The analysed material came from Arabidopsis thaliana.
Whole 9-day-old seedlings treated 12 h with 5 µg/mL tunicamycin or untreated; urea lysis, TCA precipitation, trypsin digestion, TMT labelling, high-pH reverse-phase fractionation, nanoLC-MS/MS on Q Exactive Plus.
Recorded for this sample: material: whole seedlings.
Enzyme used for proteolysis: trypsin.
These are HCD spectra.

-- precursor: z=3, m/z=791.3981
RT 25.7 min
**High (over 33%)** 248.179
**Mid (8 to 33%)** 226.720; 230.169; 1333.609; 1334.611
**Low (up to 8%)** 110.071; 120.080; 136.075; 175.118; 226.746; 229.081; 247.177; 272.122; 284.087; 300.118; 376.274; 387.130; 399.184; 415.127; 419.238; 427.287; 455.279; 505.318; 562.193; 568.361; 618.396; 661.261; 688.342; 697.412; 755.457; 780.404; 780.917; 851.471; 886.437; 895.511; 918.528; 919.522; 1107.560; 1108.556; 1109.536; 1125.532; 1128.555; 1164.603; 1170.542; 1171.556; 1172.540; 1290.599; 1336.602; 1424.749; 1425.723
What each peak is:
m/z 110.071: Imm-H
m/z 136.075: Imm-Y
m/z 229.081: b(2)
m/z 230.169: tag ion
m/z 272.122: a(3)
m/z 300.118: b(3)
m/z 376.274: y(1)
m/z 399.184: b(4)
m/z 505.318: y(2)
m/z 618.396: y(3)
m/z 755.457: y(4)
m/z 780.404: y(11) 2+
m/z 780.917: y(11) 2+ isotope
m/z 886.437: y(13)-NH3 2+
m/z 918.528: y(5)
Candidate sequences:
1. (ac)-ADAVNAQTPSLSEQYHLEK(tmt) (good)
Formula: C100[13C]4H163N26[15N]O36 | Share of listed intensity explained: 16% | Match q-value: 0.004 | From protein: Cytochrome c oxidase subunit 6b-1 (COX6B-1, Q9S7L9) | Taxon: Arabidopsis thaliana | Residues whose order the peaks leave open: A1-D2, N5-T8, P9-Q14